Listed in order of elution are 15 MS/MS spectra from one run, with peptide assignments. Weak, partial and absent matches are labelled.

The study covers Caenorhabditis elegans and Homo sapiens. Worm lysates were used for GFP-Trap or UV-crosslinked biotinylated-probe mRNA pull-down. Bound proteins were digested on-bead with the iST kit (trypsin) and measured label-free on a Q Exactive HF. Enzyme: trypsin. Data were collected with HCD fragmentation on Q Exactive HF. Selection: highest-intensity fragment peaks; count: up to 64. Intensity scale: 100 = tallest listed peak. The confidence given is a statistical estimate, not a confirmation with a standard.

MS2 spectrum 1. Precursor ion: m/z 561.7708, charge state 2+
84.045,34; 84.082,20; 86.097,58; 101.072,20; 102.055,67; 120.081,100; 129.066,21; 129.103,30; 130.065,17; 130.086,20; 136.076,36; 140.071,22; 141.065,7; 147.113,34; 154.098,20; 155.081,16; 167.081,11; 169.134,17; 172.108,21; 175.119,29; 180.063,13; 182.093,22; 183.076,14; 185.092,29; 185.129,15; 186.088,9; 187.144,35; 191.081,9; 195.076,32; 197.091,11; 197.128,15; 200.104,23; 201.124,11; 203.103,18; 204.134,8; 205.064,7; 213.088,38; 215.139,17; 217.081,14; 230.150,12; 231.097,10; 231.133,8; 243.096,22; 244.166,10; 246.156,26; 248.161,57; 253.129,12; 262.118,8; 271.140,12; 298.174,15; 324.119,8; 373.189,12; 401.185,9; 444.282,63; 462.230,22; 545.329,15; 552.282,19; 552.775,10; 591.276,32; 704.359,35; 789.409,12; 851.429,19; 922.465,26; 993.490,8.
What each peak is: a1 at 102.055, y4 at 444.282, y2 at 248.161, b2-18 at 213.088, y1 at 147.113, Imm-E-18 at 84.045, y1-18 at 129.103, Imm-K-17 at 84.082, y1-17 at 130.086, a2 at 203.103, y5 at 545.329, int. TPV at 298.174, y2-18 at 230.150, b2 at 231.097, y8 at 993.490, y2-17 at 231.133
Best hit: ETEW[+31.9898]TPVTK, probability 90%
Taxon: Caenorhabditis elegans
Measured neutral mass: 1121.527 Da

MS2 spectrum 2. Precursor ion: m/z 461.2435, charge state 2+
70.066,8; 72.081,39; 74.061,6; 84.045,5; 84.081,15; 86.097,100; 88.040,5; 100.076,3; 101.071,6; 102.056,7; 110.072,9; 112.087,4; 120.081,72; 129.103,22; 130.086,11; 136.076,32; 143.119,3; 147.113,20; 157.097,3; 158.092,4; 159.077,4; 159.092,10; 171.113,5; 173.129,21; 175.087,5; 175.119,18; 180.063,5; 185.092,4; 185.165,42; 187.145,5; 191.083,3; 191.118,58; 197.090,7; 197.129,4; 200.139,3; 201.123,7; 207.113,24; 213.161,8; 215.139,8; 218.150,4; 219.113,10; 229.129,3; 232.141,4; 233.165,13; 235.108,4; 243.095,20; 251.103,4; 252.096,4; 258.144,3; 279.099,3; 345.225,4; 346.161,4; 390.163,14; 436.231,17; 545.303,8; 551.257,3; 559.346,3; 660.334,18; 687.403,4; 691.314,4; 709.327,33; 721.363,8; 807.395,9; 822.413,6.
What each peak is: Imm-L/I at 86.097, Imm-F at 120.081, Imm-V at 72.081, y1 at 175.119, y6 at 660.334, a2 at 233.165, y7 at 807.395, y5 at 545.303, Imm-E at 102.056, Imm-D at 88.040, Imm-E-18 at 84.045, y3 at 345.225, y1-17 at 158.092, Imm-R-17 at 112.087, y2-17 at 229.129
Best hit: IFDAEVAR picked at isotope +1, probability 65%
Measured neutral mass: 920.472 Da (M+1 peak)

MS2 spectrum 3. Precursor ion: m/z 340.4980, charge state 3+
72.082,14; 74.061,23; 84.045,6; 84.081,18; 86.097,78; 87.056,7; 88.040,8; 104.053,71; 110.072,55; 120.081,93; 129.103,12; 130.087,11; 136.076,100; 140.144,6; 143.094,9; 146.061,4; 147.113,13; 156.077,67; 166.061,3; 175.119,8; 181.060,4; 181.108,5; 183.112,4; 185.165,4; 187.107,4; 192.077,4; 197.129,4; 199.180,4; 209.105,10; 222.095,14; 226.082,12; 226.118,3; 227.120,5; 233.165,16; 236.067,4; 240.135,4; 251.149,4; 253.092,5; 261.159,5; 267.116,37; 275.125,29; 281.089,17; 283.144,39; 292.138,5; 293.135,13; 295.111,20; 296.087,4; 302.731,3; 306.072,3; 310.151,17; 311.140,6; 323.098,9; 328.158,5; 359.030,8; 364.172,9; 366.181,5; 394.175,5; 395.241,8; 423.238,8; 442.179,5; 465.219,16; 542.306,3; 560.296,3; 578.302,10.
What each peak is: Imm-Y at 136.076, Imm-F at 120.081, Imm-L/I at 86.097, Imm-M at 104.053, y1 at 156.077, Imm-H at 110.072, int. YF-28 at 283.144, a2 at 267.116, y2-18 at 275.125, Imm-T at 74.061, b2 at 295.111, int. TAH at 310.151, y4 at 465.219, int. FL-28 at 233.165, y2 at 293.135, y5 at 578.302, y3 at 364.172, int. LTAH at 423.238, int. YF at 311.140, b3 at 442.179, int. TAH-18 at 292.138, int. FL at 261.159, y5-18 at 560.296
Best hit: MYFLTAHH, probability 99%
Taxon: Achromobacter lyticus
Measured neutral mass: 1018.472 Da

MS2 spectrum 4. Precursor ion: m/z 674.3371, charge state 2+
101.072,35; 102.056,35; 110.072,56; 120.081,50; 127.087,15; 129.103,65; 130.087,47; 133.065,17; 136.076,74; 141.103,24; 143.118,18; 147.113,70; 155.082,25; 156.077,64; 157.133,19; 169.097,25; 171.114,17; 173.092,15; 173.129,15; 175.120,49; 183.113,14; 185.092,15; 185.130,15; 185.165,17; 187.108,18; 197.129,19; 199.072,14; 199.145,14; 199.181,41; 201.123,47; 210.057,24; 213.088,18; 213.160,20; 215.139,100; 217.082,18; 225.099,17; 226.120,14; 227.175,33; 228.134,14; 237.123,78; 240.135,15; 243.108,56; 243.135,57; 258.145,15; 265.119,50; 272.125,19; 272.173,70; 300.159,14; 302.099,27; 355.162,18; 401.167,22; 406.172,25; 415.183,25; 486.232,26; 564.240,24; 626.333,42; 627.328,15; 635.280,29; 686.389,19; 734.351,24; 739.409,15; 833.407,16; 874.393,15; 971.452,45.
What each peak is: Imm-Y at 136.076, y1 at 175.120, y5 at 626.333, a1 at 102.056, Imm-Q at 101.072, b2 at 217.082, y6 at 739.409, b2-18 at 199.072
Best hit: ESIYDLPPQER picked at isotope +1, probability 65%
Measured neutral mass: 1346.660 Da (M+1 peak)

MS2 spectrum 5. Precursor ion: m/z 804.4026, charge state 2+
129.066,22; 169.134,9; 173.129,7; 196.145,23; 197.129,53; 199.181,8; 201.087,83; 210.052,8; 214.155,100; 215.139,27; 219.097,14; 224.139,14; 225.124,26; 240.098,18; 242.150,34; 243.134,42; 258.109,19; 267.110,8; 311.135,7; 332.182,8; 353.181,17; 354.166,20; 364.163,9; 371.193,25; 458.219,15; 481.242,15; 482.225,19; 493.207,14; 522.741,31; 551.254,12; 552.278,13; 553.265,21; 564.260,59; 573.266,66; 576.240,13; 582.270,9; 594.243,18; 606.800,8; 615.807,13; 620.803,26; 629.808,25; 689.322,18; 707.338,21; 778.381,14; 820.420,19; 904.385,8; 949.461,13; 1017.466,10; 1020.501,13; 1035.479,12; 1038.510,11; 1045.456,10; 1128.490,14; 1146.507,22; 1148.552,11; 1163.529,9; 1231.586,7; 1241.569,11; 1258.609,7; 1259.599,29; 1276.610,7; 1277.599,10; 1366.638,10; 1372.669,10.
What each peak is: a2 at 214.155, y2-18 at 201.087, b10-18^2+ at 573.266, int. TL-18 at 197.129, int. IE at 243.134, b2 at 242.150, b9-18^2+ at 522.741, b11-17 at 1259.599, int. TL at 215.139, b2-17 at 225.124, b3 at 371.193, b11-18^2+ at 629.808, b10-17 at 1146.507, int. PEHETL at 707.338, b5-17 at 553.265, b3-17 at 354.166, b4-17 at 482.225, int. EQ at 258.109, int. EQ-18 at 240.098, b3-18 at 353.181, b4-18 at 481.242, b8-18^2+ at 458.219, int. PEHE at 493.207, b2-18 at 224.139, y2 at 219.097, y9-18 at 1020.501, b5-18 at 552.278, y9 at 1038.510, y12 at 1366.638, b12-17 at 1372.669, b9-17 at 1045.456, b10^2+ at 582.270, b10 at 1163.529, int. PEH at 364.163, y3 at 332.182, int. EH at 267.110, b11-18 at 1258.609, b11 at 1276.610
Best hit: QIEQAPEHETLLEA, probability 90%
Taxon: Caenorhabditis elegans
Measured neutral mass: 1606.791 Da

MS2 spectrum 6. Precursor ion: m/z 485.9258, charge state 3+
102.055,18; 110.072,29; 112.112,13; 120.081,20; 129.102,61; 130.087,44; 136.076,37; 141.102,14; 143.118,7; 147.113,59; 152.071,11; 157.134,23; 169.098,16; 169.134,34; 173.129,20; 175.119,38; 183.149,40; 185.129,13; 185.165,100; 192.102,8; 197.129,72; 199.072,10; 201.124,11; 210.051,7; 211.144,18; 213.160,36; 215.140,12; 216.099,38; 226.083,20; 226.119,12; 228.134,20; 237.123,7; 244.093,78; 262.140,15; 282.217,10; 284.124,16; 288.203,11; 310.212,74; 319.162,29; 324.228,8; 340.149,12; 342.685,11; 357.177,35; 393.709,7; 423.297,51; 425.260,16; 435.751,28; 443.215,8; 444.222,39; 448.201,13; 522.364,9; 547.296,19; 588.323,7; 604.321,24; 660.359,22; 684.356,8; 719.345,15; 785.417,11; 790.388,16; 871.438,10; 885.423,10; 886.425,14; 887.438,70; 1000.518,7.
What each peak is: a2 at 185.165, y7 at 887.438, y7^2+ at 444.222, y1 at 175.119, Imm-Y at 136.076, b2 at 213.160, int. LNE at 357.177, Imm-H at 110.072, y4 at 604.321, Imm-E at 102.055, int. PAD at 284.124, y6 at 790.388, y5 at 719.345, y2 at 288.203, y8 at 1000.518
Best hit: VLNELPADYH[+15.9949]LR, probability 45%
Measured neutral mass: 1454.756 Da

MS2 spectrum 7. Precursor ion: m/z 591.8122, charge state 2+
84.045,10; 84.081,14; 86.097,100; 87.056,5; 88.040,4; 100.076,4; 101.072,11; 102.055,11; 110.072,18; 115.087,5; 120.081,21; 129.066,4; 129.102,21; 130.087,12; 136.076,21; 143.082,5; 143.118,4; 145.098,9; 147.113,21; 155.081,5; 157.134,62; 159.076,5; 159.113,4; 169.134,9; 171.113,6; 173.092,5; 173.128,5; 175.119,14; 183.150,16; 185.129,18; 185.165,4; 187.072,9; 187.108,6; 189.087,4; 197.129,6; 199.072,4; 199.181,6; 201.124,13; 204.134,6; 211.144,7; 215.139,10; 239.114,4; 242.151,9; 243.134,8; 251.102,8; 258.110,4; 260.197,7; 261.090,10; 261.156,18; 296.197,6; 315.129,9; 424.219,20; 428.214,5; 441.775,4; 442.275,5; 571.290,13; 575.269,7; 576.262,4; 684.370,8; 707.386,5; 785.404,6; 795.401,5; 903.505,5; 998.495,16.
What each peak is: Imm-L/I at 86.097, a2 at 157.134, y1 at 147.113, y1-18 at 129.102, Imm-Y at 136.076, Imm-F at 120.081, y4 at 424.219, y3 at 261.156, b2 at 185.129, y9 at 998.495, Imm-K-17 at 84.081, y5 at 571.290, y1-17 at 130.087, Imm-Q at 101.072, Imm-E at 102.055, Imm-E-18 at 84.045, int. GEQ at 315.129, int. GE at 187.072, b3 at 242.151, y6 at 684.370, int. LG at 171.113, y2 at 204.134, y2-17 at 187.108, y7-17 at 795.401, int. GE-28 at 159.076, int. LGEQ at 428.214, int. EQ at 258.110, int. LG-28 at 143.118
Best hit: ALGEQLFYGGK, probability 99%
Taxon: Caenorhabditis elegans
Measured neutral mass: 1181.610 Da

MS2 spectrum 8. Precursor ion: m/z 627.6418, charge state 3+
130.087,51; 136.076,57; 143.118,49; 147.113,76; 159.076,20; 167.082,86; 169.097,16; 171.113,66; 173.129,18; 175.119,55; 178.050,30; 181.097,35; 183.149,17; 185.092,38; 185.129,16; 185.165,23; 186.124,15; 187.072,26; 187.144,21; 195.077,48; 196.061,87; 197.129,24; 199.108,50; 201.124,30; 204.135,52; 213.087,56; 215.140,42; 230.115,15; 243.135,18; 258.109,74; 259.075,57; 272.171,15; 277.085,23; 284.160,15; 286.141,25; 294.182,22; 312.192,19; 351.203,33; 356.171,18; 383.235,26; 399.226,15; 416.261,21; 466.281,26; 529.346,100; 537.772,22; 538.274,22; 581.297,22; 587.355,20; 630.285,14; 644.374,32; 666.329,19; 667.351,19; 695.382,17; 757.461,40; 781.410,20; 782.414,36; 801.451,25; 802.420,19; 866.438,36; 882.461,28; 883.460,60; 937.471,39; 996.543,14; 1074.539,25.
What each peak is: y1 at 147.113, b2-18 at 259.075, b2-64 at 213.087, y2 at 204.135, y1-17 at 130.087, y9 at 937.471, y8 at 866.438, y3 at 351.203, y10 at 1074.539, b2 at 277.085, y10^2+ isotope at 538.274, y10^2+ at 537.772, int. PTI-18 at 294.182, y6 at 666.329, int. PTI at 312.192, y15^2+ at 802.420, int. AFH at 356.171, y2-18 at 186.124
Best hit: EM[+15.9949]PTIAFHASINNSFGK picked at isotope +1, probability 99%
Taxon: Caenorhabditis elegans
Measured neutral mass: 1879.904 Da (M+1 peak)

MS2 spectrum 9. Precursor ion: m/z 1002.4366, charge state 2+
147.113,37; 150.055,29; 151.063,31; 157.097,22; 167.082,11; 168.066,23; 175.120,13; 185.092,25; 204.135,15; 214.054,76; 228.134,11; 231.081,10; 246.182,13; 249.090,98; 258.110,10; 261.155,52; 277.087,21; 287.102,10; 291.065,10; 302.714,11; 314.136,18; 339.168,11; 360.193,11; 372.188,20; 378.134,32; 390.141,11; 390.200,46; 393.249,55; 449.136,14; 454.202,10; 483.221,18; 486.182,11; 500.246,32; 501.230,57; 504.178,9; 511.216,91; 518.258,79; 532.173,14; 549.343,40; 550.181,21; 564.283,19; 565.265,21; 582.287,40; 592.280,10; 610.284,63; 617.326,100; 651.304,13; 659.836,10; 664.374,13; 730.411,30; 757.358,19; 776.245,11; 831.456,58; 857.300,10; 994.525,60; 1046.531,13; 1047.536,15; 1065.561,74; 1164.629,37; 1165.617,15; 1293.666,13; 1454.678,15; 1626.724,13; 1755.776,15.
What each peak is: -
Best hit: no confident match
Measured neutral mass: 2002.859 Da

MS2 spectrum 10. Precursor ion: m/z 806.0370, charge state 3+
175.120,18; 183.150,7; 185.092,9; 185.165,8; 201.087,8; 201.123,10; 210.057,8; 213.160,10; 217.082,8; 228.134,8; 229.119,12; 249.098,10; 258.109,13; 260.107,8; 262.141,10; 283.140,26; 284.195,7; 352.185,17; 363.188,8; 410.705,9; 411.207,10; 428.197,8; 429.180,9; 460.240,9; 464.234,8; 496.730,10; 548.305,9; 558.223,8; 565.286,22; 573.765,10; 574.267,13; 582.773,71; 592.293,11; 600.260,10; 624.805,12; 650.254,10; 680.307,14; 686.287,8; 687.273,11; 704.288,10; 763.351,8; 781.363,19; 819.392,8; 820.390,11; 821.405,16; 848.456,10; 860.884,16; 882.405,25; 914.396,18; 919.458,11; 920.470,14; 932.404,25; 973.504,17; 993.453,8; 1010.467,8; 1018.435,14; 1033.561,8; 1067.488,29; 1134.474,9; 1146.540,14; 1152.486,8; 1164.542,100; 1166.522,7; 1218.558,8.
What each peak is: y11 at 1164.542, y11^2+ at 582.773, y10 at 1067.488, int. PGQ at 283.140, y8 at 882.405, b8 at 932.404, y5 at 565.286, y7 at 781.363, b8-18 at 914.396, y11-18 at 1146.540, y6 at 680.307, y11-17^2+ at 574.267, int. VE at 229.119, b6-17 at 687.273, int. VE-28 at 201.123, y2 at 262.141, int. PGQTTD at 600.260, b6 at 704.288, y11-18^2+ at 573.765, y9-18^2+ at 496.730, b4-17 at 429.180, b10-18 at 1134.474, b6-18 at 686.287, int. TD at 217.082, y7-18 at 763.351, y9 at 1010.467, b10 at 1152.486, b5-17 at 558.223, y4 at 464.234, b2 at 260.107, b4-18 at 428.197, y3 at 363.188, y9-17 at 993.453
Best hit: QMSVEELDYGVPGQTTDTTTDK picked at isotope +1, probability 99%
Taxon: Caenorhabditis elegans
Measured neutral mass: 2415.089 Da (M+1 peak)

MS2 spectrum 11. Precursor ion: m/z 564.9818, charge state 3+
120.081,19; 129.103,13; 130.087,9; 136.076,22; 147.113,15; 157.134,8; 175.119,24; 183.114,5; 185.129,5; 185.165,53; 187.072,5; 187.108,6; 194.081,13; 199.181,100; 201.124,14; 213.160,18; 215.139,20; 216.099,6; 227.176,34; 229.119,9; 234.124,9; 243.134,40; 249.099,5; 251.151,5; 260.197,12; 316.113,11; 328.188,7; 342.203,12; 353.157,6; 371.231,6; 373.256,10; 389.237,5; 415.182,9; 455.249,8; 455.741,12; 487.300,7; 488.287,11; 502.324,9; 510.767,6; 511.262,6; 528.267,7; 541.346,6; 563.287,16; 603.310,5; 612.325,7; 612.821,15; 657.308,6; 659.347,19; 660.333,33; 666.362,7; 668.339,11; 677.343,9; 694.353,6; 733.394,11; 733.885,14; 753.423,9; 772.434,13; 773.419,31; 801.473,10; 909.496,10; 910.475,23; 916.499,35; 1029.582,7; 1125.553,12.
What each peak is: a2 at 199.181, int. LE at 243.134, b2 at 227.176, y6 at 660.333, y7 at 773.419, y1 at 175.119, y8 at 910.475, int. LE-28 at 215.139, y10^2+ at 563.287, y11^2+ at 612.821, int. EV-28 at 201.124, y13^2+ at 733.885, y8^2+ at 455.741, int. LEV at 342.203, y4 at 488.287, y12-18^2+ at 668.339, y3 at 373.256, int. EV at 229.119, y12^2+ at 677.343, int. VS at 187.108, y9-18^2+ at 510.767, y9-17^2+ at 511.262, int. SQH at 353.157, int. SQ at 216.099, int. HL at 251.151, y5 at 603.310
Best hit: LILEVSQHLGDN[+0.9840]VVR, probability 95%
Taxon: Caenorhabditis elegans
Measured neutral mass: 1691.924 Da

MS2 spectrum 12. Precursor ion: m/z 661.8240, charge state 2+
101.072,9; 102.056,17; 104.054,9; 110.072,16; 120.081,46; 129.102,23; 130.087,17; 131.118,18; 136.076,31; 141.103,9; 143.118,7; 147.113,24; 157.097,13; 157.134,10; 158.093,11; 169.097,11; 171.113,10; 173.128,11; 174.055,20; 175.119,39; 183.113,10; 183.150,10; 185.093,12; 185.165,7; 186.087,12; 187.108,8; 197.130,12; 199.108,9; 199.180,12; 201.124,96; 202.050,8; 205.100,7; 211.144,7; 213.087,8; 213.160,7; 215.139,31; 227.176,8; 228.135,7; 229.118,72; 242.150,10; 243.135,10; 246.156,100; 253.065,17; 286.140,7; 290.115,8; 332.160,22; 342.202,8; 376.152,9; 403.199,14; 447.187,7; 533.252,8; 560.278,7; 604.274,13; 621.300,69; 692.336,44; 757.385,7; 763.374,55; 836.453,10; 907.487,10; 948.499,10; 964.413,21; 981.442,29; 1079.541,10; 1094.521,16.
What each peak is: y2 at 246.156, a2 at 201.124, b2 at 229.118, y5 at 621.300, y7 at 763.374, y6 at 692.336, y1 at 175.119, Imm-Y at 136.076, y8 at 981.442, int. LW[+31.9898] at 332.160, y8-17 at 964.413, y9 at 1094.521, int. LW[+31.9898]A at 403.199, y5-17 at 604.274, int. LL-28 at 199.180, int. AP at 169.097, y1-17 at 158.093, int. PYD at 376.152, int. AP-28 at 141.103, int. W[+31.9898]A at 290.115, b3 at 342.202, int. LL at 227.176, int. APYD at 447.187
Best hit: DLLW[+31.9898]AAPYDAR, probability 90%
Taxon: Caenorhabditis elegans
Measured neutral mass: 1321.633 Da

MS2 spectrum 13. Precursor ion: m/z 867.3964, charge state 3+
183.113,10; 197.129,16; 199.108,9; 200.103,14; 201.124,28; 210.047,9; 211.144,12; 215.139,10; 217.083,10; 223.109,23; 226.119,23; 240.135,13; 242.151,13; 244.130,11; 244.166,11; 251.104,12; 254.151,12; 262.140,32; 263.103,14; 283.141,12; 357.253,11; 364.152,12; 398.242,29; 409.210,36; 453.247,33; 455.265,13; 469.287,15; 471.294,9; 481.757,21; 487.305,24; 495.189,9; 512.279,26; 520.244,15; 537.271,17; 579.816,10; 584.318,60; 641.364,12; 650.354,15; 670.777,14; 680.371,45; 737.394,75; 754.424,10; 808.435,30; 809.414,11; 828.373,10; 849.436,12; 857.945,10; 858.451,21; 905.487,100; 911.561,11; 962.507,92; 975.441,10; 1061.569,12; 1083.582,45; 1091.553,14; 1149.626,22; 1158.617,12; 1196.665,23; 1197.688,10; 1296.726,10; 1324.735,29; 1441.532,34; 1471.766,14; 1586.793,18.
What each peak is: y11 at 905.487, y12 at 962.507, y9 at 737.394, y8 at 680.371, y11^2+ at 453.247, y10 at 808.435, y4 at 398.242, y6 at 512.279, int. GPA at 226.119, y12^2+ at 481.757, y5 at 455.265, b2-18 at 240.135, int. PVG at 254.151, y14 at 1158.617, int. GPAG at 283.141, y13 at 1061.569, y2 at 244.166, int. TAA at 244.130, y14^2+ at 579.816
Best hit: EKPTAADFC[+57.0215]FDC[+57.0215]PVGPAGPAGGPGPK, probability 90%
Taxon: Caenorhabditis elegans
Measured neutral mass: 2599.167 Da

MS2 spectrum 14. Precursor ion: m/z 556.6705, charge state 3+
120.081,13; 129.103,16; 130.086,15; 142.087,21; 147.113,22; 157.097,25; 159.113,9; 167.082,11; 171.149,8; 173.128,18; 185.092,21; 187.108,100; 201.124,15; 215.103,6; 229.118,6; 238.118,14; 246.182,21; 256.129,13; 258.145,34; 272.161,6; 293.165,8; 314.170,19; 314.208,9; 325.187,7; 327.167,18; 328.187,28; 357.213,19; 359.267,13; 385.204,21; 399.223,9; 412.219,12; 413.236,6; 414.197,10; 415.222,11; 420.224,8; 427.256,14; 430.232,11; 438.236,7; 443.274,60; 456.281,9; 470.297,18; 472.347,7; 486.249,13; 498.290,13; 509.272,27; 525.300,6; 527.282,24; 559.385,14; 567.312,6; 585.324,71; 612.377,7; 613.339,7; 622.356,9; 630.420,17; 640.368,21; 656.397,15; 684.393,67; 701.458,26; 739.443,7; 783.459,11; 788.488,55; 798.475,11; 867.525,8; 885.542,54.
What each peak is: int. DV-28 at 187.108, b5 at 585.324, b6 at 684.393, y9^2+ at 443.274, y8 at 788.488, y9 at 885.542, int. AK[+58.0055] at 258.145, int. IDV at 328.187, y7 at 701.458, int. PS-28 at 157.097, int. PSAASL at 527.282, y1 at 147.113, y2 at 246.182, int. PS at 185.092, int. DVV at 314.170, b3 at 357.213, b4 at 470.297, int. SL-28 at 173.128, int. PSAA at 327.167, y6 at 630.420, y1-18 at 129.103, y13^2+ at 656.397, int. SL at 201.124, y1-17 at 130.086, int. PSA-18 at 238.118, int. IDVV at 427.256, y5 at 559.385, y3 at 359.267, int. PSA at 256.129, int. K[+58.0055]ID at 415.222, int. PS-18 at 167.082, b7 at 783.459, int. PSAAS at 414.197, int. SLI at 314.208, y9-18 at 867.525, b5^2+ at 293.165, y4 at 472.347, b5-18 at 567.312, int. ID at 229.118, int. DV at 215.103, int. ASL at 272.161
Best hit: VAK[+58.0055]IDVVPSAASLIVK, probability 50%
Measured neutral mass: 1666.990 Da

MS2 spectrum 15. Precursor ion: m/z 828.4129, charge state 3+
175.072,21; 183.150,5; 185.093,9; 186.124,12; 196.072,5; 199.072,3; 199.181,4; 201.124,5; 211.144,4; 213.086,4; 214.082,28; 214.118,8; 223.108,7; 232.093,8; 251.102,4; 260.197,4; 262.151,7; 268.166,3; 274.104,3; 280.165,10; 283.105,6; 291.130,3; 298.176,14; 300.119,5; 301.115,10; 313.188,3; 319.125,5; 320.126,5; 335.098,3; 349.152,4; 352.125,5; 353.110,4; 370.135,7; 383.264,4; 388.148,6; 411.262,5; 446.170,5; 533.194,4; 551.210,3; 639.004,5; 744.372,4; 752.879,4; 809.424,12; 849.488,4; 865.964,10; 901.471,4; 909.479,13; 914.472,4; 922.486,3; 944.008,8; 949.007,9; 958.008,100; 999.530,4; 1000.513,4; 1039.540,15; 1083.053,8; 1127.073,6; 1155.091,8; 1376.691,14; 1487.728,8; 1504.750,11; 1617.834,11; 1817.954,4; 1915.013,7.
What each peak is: a2 at 186.124, b2 at 214.118, y7 at 849.488, y2 at 260.197, b3 at 313.188
Best hit: NVVDYATDEQQADLATLNFNLK picked at isotope +1, probability 30%
Measured neutral mass: 2482.217 Da (M+1 peak)